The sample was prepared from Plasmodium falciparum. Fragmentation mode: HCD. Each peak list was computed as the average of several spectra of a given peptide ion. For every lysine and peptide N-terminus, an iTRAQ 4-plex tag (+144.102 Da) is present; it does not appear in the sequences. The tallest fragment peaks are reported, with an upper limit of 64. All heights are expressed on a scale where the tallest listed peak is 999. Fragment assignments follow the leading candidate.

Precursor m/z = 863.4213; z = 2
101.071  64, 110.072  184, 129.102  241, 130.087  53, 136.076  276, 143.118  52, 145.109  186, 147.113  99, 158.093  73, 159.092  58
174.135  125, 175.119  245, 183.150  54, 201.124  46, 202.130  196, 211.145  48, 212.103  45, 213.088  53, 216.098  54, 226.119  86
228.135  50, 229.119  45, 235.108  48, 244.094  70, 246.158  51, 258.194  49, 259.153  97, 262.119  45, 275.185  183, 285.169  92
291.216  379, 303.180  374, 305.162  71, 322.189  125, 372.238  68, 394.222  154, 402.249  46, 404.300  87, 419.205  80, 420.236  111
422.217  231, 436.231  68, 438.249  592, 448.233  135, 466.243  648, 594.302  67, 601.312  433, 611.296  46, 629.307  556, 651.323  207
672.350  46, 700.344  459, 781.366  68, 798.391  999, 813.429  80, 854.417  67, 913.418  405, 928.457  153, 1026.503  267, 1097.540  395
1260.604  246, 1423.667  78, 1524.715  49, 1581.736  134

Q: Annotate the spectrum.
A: 175.12 [y1 +R]; 322.19 [y2 +F]; 436.23 [y3 +N]; 594.30 [y5 +GT]; 651.32 [y6 +G]; 798.39 [y7 +F]; 913.42 [y8 +D]; 1026.50 [y9 +I]; 1097.54 [y10 +A]; 1260.60 [y11 +Y]; 1423.67 [y12 +Y]; 1524.72 [y13 +T]; 202.13 [b1 +G]; 303.18 [b2 +T]; 466.24 [b3 +Y]; 629.31 [b4 +Y]; 700.34 [b5 +A]; 813.43 [b6 +I]; 928.46 [b7 +D]; 158.09 [y1-NH3]; 305.16 [y2-NH3]; 419.21 [y3-NH3]; 781.37 [y7-NH3]; 285.17 [b2-H2O]; 448.23 [b3-H2O]; 611.30 [b4-H2O]; 174.14 [a1]; 275.19 [a2]; 438.25 [a3]; 601.31 [a4]; 672.35 [a5]; 854.42 [precursor-H2O++]; 201.12 [ID-CO internal]; 216.10 [TN internal]; 229.12 [ID internal]; 235.11 [YA internal]; 262.12 [NF internal]; 136.08 [Y immonium]; 145.11 [cleaved tag]

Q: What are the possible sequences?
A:
#1 GTYYAIDFGGTNFR: very strong

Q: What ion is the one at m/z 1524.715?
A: You are looking at y13 at m/z 1524.715, which corresponds to the last 13 residues (TYYAIDFGGTNFR), charge 1+.